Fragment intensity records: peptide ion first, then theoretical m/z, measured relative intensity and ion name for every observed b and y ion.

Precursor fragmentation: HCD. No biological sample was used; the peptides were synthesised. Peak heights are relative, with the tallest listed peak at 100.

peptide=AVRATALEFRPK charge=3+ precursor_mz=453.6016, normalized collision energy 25
```text
  860.499: 2% y7
  812.462: 9% b8
  789.462: 10% y6
  683.420: 30% b7
  676.378: 71% y5
  644.380: 4% y11(2+)
  594.846: 6% y10(2+)
  570.336: 100% b6
  558.320: 10% b10(2+)
  547.335: 61% y4
  499.299: 12% b5
  481.277: 4% y8(2+)
  430.753: 4% y7(2+)
  406.735: 4% b8(2+)
  400.267: 8% y3
  395.235: 18% y6(2+)
  342.214: 6% b7(2+)
  338.692: 10% y5(2+)
  327.214: 2% b3
  285.672: 7% b6(2+)
  274.171: 14% y4(2+)
  250.153: 2% b5(2+)
  244.166: 5% y2
  171.113: 3% b2
```

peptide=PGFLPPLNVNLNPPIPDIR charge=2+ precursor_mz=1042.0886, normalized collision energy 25
```text
  1795.974: 4% b17
  1668.943: 28% y15
  1583.894: 4% b15
  1571.890: 5% y14
  1361.754: 2% y12
  1276.705: 11% b12
  1247.711: 2% y11
  1162.662: 1% b11
  1148.642: 4% y10
  935.535: 3% b9
  921.515: 4% y8
  891.517: 6% y16(2+)
  836.466: 1% b8
  834.975: 100% y15(2+)
  807.472: 21% y7
  722.424: 3% b7
  512.287: 6% b5
  500.283: 9% y4
  415.234: 14% b4
  302.150: 12% b3
  288.203: 8% y2
  175.119: 1% y1
```

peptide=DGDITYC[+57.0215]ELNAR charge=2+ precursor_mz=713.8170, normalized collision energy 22
```text
  1252.515: 2% b11
  1181.478: 2% b10
  1139.551: 6% y9
  1067.435: 4% b9
  1026.467: 100% y8
  954.351: 4% b8
  925.420: 65% y7
  825.308: 4% b7
  762.356: 55% y6
  665.278: 8% b6
  627.793: 2% y10(2+)
  602.326: 14% y5
  570.279: 12% y9(2+)
  513.737: 6% y8(2+)
  502.214: 26% b5
  473.283: 9% y4
  463.213: 2% y7(2+)
  401.167: 24% b4
  360.199: 16% y3
  288.083: 52% b3
  246.156: 7% y2
  175.119: 4% y1
  173.056: 2% b2
```

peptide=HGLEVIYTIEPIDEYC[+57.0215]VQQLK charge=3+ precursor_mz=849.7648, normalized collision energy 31
```text
  1392.683: 80% y11
  1182.546: 46% y9
  1155.604: 46% b10
  1067.519: 20% y8
  1026.562: 15% b9
  938.476: 32% y7
  913.478: 49% b8
  812.430: 48% b7
  775.413: 38% y6
  696.845: 26% y11(2+)
  649.367: 100% b6
  615.382: 13% y5
  536.283: 61% b5
  516.314: 27% y4
  457.243: 24% b8(2+)
  437.214: 21% b4
  406.719: 9% b7(2+)
  388.255: 21% y3
  325.187: 13% b6(2+)
  260.197: 9% y2
  147.113: 39% y1
```

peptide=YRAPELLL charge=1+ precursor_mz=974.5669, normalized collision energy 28
```text
  843.472: 100% b7
  730.388: 19% b6
  655.403: 24% y6
  617.304: 76% b5
  584.365: 46% y5
  391.209: 46% b3
  320.172: 31% b2
```

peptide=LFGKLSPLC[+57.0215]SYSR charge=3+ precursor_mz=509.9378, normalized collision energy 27
```text
  1082.530: 14% y9
  969.446: 21% y8
  882.414: 25% y7
  856.529: 16% b8
  785.361: 7% y6
  743.445: 6% b7
  707.861: 81% y12(2+)
  672.277: 87% y5
  646.392: 13% b6
  634.327: 100% y11(2+)
  605.816: 6% y10(2+)
  512.246: 57% y4
  508.784: 1% b9(2+)
  485.227: 2% y8(2+)
  446.276: 7% b4
  441.711: 13% y7(2+)
  428.768: 4% b8(2+)
  425.214: 15% y3
  372.226: 18% b7(2+)
  336.642: 16% y5(2+)
  262.151: 6% y2
  261.160: 18% b2
  175.119: 6% y1
```

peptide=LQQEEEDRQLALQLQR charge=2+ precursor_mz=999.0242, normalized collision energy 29
```text
  1822.929: 8% b15
  1694.871: 4% b14
  1581.787: 7% b13
  1453.728: 9% b12
  1340.644: 9% b11
  1269.607: 6% b10
  1156.523: 2% b9
  1125.685: 8% y9
  1028.464: 4% b8
  969.584: 11% y8
  942.482: 4% y15(2+)
  878.453: 9% y14(2+)
  872.363: 6% b7
  841.525: 8% y7
  814.424: 1% y13(2+)
  791.397: 4% b13(2+)
  749.902: 21% y12(2+)
  728.441: 9% y6
  685.381: 15% y11(2+)
  670.826: 4% b11(2+)
  657.404: 6% y5
  620.860: 23% y10(2+)
  563.346: 100% y9(2+)
  544.320: 7% y4
  499.251: 2% b4
  416.262: 6% y3
  370.208: 4% b3
  303.178: 4% y2
  242.150: 14% b2
  175.119: 20% y1
```

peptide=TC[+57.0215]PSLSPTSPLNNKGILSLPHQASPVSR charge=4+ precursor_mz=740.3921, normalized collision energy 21
```text
  1157.137: 2% y22(2+)
  978.512: 1% y9
  899.828: 100% y26(3+)
  867.477: 4% y25(3+)
  838.466: 4% y24(3+)
  800.771: 14% y23(3+)
  771.761: 14% y22(3+)
  731.412: 1% y14(2+)
  646.286: 1% b6
  559.254: 2% b5
  489.759: 2% y9(2+)
  262.086: 41% b2
```